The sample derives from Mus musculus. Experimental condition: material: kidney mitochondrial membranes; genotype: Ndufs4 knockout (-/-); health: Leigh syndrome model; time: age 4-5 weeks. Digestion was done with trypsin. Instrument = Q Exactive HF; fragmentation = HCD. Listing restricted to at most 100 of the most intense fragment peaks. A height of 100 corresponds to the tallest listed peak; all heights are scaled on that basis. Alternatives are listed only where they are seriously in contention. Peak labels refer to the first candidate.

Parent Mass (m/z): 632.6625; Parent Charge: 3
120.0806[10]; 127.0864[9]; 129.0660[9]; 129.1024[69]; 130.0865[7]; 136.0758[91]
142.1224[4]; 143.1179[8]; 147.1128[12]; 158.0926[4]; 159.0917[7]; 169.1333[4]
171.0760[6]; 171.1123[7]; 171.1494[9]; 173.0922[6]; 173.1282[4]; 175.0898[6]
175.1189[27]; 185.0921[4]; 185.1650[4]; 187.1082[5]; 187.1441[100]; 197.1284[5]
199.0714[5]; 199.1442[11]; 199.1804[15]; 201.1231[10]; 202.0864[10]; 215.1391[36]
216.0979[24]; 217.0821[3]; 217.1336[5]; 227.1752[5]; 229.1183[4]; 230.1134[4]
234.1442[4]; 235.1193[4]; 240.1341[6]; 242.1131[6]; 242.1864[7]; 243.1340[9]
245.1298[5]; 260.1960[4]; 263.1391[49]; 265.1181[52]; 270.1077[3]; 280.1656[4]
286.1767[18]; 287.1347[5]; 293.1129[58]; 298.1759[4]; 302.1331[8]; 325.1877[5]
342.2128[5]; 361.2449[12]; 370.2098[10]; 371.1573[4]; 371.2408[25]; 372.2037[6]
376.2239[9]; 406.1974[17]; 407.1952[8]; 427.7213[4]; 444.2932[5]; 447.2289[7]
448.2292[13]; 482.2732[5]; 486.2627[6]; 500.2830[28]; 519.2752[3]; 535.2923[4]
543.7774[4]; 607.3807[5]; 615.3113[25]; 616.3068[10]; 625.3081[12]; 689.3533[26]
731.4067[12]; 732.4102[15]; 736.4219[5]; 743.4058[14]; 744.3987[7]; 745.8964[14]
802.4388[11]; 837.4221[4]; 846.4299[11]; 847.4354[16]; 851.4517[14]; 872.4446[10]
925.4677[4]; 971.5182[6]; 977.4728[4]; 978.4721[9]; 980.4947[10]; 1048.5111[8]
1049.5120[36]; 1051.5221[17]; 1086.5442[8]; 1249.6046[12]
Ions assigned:
175.12 → y1 +R
371.24 → y3 +PV
500.28 → y4 +E
615.31 → y5 +D
743.41 → y6 +K
372.20 → y6(2+)
872.44 → y7 +E
971.52 → y8 +V
486.26 → y8(2+)
1086.54 → y9 +D
543.78 → y9(2+)
1249.60 → y10 +Y
625.31 → y10(2+)
689.35 → y11(2+) +K
745.90 → y12(2+) +I
802.44 → y13(2+) +L
535.29 → y13(3+)
293.11 → b2 +YE
406.20 → b3 +L
519.28 → b4 +I
925.47 → b7 +KYD
158.09 → y1-NH3
482.27 → y4-H2O
427.72 → y7-H2O(2+)
616.31 → y10-H2O(2+)
265.12 → a2
407.20 → int KYD
136.08 → Y immonium
Putative peptide: YELIKYDVEKDEPVR [0.99]
Calculated monoisotopic mass: 1894.9676 Da | Mass error: -1.0 ppm | Species: Mus musculus | Order not fixed by the main ion series: Y1-E2, P13-V14